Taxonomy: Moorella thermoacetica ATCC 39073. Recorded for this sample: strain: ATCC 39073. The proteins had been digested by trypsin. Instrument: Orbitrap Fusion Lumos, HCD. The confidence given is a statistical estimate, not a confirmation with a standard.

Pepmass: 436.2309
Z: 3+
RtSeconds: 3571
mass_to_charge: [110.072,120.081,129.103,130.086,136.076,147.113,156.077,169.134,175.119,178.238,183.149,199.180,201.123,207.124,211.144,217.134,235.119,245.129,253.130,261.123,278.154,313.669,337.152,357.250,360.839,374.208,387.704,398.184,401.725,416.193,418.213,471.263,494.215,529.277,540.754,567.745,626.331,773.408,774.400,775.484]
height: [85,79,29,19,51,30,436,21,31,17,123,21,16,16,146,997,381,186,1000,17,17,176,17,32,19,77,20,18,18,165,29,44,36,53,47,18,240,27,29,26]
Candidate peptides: no confident match
Neutral mass: 1305.671 Da